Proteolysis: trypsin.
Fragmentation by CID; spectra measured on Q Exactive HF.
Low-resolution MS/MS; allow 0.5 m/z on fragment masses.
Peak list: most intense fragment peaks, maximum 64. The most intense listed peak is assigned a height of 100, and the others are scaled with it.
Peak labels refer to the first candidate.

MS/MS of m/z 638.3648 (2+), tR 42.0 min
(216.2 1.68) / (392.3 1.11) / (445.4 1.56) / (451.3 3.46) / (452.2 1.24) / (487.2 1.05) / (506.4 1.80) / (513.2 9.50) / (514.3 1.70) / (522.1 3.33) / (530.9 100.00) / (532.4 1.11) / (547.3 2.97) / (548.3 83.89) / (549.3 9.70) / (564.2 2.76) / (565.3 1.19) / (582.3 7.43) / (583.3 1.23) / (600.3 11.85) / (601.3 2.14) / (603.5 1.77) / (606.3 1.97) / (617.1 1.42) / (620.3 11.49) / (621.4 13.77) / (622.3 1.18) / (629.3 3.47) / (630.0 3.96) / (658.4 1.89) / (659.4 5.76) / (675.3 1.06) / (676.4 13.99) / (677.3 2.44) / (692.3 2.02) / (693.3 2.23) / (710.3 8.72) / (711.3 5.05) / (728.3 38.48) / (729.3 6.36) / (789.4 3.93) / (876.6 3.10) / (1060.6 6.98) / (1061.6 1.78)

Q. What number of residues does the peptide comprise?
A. Length: 9 residues.

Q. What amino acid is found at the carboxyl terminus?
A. Lysine (K)

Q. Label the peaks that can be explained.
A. 451.3 -> y1; 452.2 -> y1 13C; 530.9 -> y7²⁺; 548.3 -> y2; 549.3 -> y2 13C; 582.3 -> b6-H2O; 600.3 -> b6; 601.3 -> b6 13C; 629.3 -> parent-H2O²⁺; 659.4 -> y3-NH3; 676.4 -> y3; 677.3 -> y3 13C; 710.3 -> b7-H2O; 728.3 -> b7; 729.3 -> b7 13C; 789.4 -> y4; 876.6 -> y5; 1060.6 -> y7; 1061.6 -> y7 13C

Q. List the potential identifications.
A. {"SQPSSLQPK(+304.21)": "99%"}

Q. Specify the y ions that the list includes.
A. y1, y2, y3, y4, y5 and y7.

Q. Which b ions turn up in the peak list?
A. b6 and b7.

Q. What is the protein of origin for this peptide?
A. Ubiquitin-associated protein 2 (UBAP2, Q5T6F2), residues 1095 to 1103.

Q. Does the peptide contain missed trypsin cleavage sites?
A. Missed sites: 0.